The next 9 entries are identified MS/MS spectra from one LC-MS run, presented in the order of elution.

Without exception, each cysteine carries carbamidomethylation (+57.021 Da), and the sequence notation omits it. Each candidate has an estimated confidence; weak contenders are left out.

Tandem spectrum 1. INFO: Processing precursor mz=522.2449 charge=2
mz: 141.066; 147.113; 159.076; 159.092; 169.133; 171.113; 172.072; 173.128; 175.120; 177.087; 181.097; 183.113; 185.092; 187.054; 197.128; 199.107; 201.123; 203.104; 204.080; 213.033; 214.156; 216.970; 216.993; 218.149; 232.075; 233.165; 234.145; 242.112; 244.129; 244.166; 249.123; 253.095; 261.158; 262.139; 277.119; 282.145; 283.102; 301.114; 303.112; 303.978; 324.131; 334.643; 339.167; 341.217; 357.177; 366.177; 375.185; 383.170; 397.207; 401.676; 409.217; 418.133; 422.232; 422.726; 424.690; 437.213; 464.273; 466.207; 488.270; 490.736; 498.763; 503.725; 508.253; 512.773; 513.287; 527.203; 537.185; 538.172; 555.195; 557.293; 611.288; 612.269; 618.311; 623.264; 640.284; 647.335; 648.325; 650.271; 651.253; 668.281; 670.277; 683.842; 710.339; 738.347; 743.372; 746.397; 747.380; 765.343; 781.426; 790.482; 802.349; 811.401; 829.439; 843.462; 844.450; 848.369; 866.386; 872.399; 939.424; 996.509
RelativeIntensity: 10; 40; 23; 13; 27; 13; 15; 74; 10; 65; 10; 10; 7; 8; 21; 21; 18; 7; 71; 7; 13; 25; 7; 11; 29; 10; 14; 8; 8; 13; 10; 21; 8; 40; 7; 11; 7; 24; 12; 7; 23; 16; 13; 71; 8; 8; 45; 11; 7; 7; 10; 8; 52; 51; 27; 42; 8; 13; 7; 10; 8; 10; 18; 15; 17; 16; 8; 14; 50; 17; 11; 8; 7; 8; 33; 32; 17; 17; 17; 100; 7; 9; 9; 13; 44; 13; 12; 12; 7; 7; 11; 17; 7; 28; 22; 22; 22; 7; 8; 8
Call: NGEWSEPPK
Assignment confidence: very likely
Molecular formula: C46H66N12O16 | Precursor mass error: +3.1 ppm | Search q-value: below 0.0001
Explained peaks: y1+ (147.113), y2+ (244.166), y3+ (341.217), y5+ (557.293), y6+ (743.372), b2+ (172.072), b3+ (301.114), b3-H2O+ (283.102), W immonium (159.092)

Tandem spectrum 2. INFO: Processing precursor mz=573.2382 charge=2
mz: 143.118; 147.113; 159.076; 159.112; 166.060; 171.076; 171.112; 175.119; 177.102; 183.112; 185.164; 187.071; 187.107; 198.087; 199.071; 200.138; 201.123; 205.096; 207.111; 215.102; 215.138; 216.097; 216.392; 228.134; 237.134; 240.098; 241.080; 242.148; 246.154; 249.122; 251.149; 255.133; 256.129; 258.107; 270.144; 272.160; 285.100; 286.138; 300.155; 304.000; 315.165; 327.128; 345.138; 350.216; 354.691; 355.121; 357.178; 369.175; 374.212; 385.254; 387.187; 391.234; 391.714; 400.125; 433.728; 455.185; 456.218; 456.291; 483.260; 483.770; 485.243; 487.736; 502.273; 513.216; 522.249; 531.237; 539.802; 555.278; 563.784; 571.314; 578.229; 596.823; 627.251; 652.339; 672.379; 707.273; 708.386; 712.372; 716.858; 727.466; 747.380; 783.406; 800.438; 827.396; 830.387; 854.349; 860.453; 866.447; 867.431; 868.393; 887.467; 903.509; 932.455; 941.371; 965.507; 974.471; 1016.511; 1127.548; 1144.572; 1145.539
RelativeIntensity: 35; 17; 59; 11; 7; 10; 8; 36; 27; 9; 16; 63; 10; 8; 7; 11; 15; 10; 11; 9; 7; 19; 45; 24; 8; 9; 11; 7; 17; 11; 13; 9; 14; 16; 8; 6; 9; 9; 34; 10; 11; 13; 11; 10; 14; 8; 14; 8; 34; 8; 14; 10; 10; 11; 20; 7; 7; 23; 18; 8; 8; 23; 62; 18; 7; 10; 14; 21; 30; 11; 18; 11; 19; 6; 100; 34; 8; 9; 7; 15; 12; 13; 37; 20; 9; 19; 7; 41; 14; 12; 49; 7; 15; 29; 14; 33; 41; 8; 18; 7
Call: GFSFENCER
Assignment confidence: very likely
Molecular formula: C48H68N14O17S | Precursor mass error: +0.9 ppm | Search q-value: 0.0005 | From protein: Proteasome subunit beta type-10 (PSMB10, Q3T0T1)
Explained peaks: y1+ (175.119), y4+ (578.229), y5+ (707.273), y6+ (854.349), y7+ (941.371), b2+ (205.096), y5-H2O++ (345.138), a2+ (177.102)
Another precursor seems to contribute: DALSSVQESQVAQQAR (3+), giving b2+ (187.071), y2+ (246.154), b3+ (300.155), y3+ (374.212), b4+ (387.187), y4+ (502.273), y6+ (672.379), y7+ (800.438), b8+ (830.387), y8+ (887.467), y9+ (1016.511), y10+ (1144.572)

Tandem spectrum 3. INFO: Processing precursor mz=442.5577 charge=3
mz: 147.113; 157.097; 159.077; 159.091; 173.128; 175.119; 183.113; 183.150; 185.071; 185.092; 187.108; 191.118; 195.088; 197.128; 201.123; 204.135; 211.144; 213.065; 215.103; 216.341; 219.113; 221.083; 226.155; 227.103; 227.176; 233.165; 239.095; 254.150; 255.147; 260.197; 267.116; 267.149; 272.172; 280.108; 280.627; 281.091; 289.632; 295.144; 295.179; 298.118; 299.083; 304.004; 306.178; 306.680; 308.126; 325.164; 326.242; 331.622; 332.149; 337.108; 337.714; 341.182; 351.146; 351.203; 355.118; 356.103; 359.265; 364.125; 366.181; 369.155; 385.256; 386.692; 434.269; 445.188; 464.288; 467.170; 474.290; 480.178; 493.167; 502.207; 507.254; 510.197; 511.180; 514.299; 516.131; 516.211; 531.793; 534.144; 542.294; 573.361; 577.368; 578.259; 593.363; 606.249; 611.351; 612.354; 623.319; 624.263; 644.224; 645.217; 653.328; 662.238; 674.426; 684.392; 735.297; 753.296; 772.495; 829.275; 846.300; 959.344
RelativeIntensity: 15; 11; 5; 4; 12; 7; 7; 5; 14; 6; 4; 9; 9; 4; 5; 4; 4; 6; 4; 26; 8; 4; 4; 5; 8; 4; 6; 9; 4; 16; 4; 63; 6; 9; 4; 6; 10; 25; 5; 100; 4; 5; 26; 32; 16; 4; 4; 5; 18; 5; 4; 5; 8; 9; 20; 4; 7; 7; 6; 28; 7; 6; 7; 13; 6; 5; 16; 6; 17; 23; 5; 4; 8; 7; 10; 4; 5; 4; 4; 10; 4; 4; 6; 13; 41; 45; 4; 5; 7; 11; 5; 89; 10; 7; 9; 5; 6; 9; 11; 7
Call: EDHEIEVDVLK
Assignment confidence: very likely
Molecular formula: C57H92N14O22 | Precursor mass error: +0.2 ppm | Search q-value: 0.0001 | From protein: AT-hook containing transcription factor 1 (AHCTF1, A0ABI0NZI5)
Explained peaks: y1+ (147.113), y2+ (260.197), y3+ (359.265), y4+ (474.290), y5+ (573.361), b4+ (511.180), b5+ (624.263), b6+ (753.296), y6-H2O+ (684.392), b3-H2O+ (364.125), b4-H2O+ (493.167), b5-H2O+ (606.249), b6-H2O+ (735.297)

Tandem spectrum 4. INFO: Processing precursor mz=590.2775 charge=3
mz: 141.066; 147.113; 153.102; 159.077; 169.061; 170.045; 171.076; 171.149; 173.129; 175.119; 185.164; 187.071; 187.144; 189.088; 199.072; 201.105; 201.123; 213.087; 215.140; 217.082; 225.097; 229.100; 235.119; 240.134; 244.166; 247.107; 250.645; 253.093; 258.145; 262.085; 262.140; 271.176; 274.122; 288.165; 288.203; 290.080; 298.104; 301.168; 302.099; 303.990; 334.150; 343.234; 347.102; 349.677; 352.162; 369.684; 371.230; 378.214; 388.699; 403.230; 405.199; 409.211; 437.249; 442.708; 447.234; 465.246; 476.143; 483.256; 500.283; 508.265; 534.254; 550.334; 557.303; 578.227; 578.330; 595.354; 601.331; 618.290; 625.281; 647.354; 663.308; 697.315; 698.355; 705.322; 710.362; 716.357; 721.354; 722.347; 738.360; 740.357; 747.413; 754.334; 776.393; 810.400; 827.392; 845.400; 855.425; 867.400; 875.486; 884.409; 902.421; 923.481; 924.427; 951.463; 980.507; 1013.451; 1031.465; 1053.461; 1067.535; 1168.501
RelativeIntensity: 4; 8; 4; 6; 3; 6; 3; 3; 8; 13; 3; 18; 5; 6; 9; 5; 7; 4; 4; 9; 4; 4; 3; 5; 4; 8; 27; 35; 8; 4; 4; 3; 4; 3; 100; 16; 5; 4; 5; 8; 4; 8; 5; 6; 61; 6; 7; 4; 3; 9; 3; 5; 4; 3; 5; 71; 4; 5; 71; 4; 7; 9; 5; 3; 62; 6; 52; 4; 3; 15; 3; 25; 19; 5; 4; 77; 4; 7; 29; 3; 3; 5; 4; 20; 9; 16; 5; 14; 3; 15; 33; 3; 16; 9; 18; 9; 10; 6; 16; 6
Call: DHVLLCEGEDTPDLR
Assignment confidence: near certain
Molecular formula: C73H117N21O28S | Precursor mass error: +0.5 ppm | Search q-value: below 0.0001 | From protein: Jupiter microtubule associated homolog 2 (JPT2, A0AAA9SSJ4)
Explained peaks: y1+ (175.119), y2+ (288.203), y3+ (403.230), y4+ (500.283), y4++ (250.645), y5+ (601.331), y5++ (301.168), y6+ (716.357), y7+ (845.400), y8+ (902.421), y9+ (1031.465), y14++ (827.392), b2+ (253.093), b3+ (352.162), b4+ (465.246), b5+ (578.330), b6+ (738.360), b6++ (369.684), b7+ (867.400), b8+ (924.427), b9+ (1053.461), b10+ (1168.501), y2-NH3+ (271.176), y4-NH3+ (483.256), y6-H2O++ (349.677), y8-H2O+ (884.409), y8-H2O++ (442.708), y9-H2O+ (1013.451), b3-H2O+ (334.150), b4-H2O+ (447.234), a2+ (225.097), a4+ (437.249), a5+ (550.334), a6+ (710.362), internal EG-CO (159.077), internal EG-H2O (169.061), internal EG (187.071), internal DT-CO (189.088), internal DT-H2O (199.072), internal PD (213.087), internal DT (217.082), internal CE-CO (262.085), internal LC (274.122), internal CE (290.080), internal GED (302.099), internal CEG (347.102), internal CEGE (476.143)
Another precursor seems to contribute: ISGLIYEETR (2+), giving b2+ (201.123), b3+ (258.145), b4+ (371.230), y4+ (534.254), y5+ (697.315), y6+ (810.400), y7+ (923.481), y8+ (980.507), y9+ (1067.535)

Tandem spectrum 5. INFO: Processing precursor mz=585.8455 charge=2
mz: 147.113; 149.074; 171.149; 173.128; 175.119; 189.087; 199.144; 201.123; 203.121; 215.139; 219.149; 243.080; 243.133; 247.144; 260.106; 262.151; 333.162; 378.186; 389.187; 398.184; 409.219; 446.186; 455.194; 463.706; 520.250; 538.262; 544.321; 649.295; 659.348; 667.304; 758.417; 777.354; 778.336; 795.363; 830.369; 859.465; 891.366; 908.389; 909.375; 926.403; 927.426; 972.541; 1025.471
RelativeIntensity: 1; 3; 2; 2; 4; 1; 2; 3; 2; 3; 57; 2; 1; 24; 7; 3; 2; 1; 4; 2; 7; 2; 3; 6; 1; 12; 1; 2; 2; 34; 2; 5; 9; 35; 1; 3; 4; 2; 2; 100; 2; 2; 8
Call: VVLTVDGNVVR
Assignment confidence: very likely
Molecular formula: C51H91N15O16 | Precursor mass error: -0.3 ppm | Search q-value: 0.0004 | From protein: Basement membrane-specific heparan sulfate proteoglycan core protein (LAMA1, F1MEG3)
Explained peaks: y1+ (175.119), y5+ (544.321), y6+ (659.348), y7+ (758.417), y8+ (859.465), y9+ (972.541), b2+ (199.144), a2+ (171.149)
Another precursor seems to contribute: FVMQEEFSR (2+), giving b2+ (247.144), y2+ (262.151), b3+ (378.186), y3+ (409.219), y4+ (538.262), y5+ (667.304), y6+ (795.363), y7+ (926.403), y8+ (1025.471)

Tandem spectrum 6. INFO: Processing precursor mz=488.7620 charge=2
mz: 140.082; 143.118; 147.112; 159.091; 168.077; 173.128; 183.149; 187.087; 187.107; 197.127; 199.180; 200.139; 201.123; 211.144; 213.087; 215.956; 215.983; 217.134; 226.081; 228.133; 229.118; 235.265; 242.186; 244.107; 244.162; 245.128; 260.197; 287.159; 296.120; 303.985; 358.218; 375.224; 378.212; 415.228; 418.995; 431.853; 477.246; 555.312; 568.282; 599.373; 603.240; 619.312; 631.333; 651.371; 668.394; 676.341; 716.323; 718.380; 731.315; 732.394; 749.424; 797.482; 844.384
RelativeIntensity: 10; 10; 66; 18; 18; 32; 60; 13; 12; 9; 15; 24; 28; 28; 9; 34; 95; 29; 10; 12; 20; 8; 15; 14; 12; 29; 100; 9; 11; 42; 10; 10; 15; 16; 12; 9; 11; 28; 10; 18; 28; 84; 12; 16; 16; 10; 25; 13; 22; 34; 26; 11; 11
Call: FPLPDM(ox)LK
Assignment confidence: near certain
Molecular formula: C46H73N9O12S | Precursor mass error: -0.5 ppm | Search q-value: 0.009 | From protein: Ubiquitin carboxyl-terminal hydrolase 28 (USP28, A0A3Q1MAA7)
Explained peaks: y1+ (147.112), y2+ (260.197), y5+ (619.312), y6+ (732.394), y7++ (415.228), b2+ (245.128), y2-H2O+ (242.186), y5-CH4SO+ (555.312), y6-CH4SO+ (668.394), a2+ (217.134)

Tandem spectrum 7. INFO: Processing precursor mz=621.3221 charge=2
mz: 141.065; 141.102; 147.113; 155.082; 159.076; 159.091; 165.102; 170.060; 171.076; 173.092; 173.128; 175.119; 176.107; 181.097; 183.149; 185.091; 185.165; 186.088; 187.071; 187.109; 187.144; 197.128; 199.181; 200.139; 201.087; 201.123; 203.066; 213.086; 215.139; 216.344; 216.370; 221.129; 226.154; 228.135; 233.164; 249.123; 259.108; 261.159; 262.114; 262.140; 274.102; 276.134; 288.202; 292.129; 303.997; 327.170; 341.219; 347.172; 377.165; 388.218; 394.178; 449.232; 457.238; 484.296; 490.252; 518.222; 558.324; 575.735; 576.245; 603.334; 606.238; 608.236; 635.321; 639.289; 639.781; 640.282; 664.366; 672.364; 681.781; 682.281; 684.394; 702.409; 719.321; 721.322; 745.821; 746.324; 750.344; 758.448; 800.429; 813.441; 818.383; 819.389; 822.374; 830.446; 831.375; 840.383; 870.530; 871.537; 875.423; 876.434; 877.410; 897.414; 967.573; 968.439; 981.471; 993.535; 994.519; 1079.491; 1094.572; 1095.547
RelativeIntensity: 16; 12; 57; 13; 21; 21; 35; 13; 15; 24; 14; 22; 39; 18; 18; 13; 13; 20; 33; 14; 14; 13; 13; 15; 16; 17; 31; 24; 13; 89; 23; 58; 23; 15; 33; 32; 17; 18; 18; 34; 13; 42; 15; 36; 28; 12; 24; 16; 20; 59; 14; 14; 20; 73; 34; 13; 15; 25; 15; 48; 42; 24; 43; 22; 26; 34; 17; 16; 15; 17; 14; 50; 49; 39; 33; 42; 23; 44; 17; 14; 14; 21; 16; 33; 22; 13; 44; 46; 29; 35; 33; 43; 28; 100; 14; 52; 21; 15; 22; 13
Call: FTYQVIIDDK
Assignment confidence: near certain
Molecular formula: C58H88N12O18 | Precursor mass error: -3.5 ppm | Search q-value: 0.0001
Explained peaks: y1+ (147.113), y2+ (262.140), y3+ (377.165), y4+ (490.252), y5+ (603.334), y6+ (702.409), y7+ (830.446), y8+ (993.535), y9+ (1094.572), b2+ (249.123), b9+ (1095.547), y6-H2O+ (684.394), y7-NH3+ (813.441), b3-H2O+ (394.178), a2+ (221.129)
Another precursor seems to contribute: FQAFDWGSSAK (2+), giving b2+ (276.134), b3+ (347.172), y5+ (449.232), y7+ (750.344), y8+ (897.414)

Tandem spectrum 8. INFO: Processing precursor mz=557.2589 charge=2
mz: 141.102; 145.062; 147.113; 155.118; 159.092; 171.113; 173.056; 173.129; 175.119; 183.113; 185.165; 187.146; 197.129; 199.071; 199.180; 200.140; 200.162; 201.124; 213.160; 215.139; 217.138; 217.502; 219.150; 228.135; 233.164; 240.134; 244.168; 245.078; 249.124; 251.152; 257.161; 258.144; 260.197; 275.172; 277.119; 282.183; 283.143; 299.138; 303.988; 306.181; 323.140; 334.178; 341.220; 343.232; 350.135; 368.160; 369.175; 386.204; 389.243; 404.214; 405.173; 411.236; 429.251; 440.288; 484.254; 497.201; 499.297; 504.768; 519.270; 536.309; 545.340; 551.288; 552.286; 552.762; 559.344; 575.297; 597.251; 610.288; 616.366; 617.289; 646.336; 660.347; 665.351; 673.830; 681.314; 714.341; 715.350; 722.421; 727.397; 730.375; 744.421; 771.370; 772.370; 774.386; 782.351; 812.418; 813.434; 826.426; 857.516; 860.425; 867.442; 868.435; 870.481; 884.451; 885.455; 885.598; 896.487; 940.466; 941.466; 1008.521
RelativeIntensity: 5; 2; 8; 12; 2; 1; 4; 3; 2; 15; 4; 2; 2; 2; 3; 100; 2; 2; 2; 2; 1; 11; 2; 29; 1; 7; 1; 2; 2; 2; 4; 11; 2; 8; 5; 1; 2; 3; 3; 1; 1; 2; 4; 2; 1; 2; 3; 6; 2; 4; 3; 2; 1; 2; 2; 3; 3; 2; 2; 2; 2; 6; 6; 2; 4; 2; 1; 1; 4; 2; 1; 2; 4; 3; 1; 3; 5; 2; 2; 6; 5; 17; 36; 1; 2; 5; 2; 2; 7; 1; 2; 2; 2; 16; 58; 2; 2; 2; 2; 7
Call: GDEFEFLEK
Assignment confidence: very likely
Molecular formula: C51H72N10O18 | Precursor mass error: +0.6 ppm | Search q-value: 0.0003 | From protein: E3 ubiquitin/ISG15 ligase TRIM25 (TRIM25, A6QLA8)
Explained peaks: y1+ (147.113), y3+ (389.243), y4+ (536.309), y5+ (665.351), y6+ (812.418), y7+ (941.466), b2+ (173.056), y2-H2O+ (258.144), a2+ (145.062)
Another precursor seems to contribute: NIIGYFEQK (2+), giving b2+ (228.135), y2+ (275.172), b3+ (341.220), y3+ (404.214), y6+ (771.370), y7+ (884.451)

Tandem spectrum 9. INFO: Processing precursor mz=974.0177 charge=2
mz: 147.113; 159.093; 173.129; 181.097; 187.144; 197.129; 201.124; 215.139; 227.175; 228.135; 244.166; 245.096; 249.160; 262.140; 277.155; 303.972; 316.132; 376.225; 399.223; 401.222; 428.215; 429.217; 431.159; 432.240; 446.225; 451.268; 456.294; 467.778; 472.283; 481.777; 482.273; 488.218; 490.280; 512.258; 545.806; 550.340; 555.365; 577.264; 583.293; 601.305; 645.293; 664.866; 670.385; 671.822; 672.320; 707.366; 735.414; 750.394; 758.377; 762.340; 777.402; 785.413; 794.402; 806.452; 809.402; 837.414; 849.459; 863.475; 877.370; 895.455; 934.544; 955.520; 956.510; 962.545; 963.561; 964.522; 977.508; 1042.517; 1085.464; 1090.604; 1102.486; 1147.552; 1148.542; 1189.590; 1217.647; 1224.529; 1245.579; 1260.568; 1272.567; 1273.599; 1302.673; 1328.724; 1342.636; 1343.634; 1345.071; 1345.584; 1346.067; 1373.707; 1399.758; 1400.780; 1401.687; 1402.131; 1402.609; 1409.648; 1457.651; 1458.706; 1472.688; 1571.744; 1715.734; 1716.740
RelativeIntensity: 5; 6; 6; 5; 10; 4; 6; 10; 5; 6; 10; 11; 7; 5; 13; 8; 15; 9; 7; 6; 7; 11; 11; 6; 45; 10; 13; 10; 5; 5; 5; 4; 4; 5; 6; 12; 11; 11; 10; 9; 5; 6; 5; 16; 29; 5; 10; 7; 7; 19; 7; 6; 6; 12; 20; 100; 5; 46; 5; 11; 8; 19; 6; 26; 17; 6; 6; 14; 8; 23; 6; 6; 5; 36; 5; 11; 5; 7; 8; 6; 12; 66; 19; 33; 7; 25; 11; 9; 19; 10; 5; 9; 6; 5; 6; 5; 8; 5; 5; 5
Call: TLTTMAPYLGIDDVPLAR
Assignment confidence: very likely
Molecular formula: C87H143N21O27S | Precursor mass error: +1.3 ppm | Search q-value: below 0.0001 | From protein: Importin 4 (IPO4, A0A3Q1N3C7)
Explained peaks: y4+ (456.294), y5+ (555.365), y6+ (670.385), y7+ (785.413), y9+ (955.520), y12+ (1328.724), y12++ (664.866), y13+ (1399.758), b2+ (215.139), b2-H2O+ (197.129), b4-H2O+ (399.223), b6-H2O+ (601.305), a2+ (187.144)

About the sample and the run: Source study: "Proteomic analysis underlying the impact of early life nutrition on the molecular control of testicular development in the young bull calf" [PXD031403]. Sample origin: Bos taurus. The sample: material: testes parenchyma. Proteins were subjected to digestion with trypsin. The peptide ions were fragmented by HCD; the mass spectrometer was Q Exactive.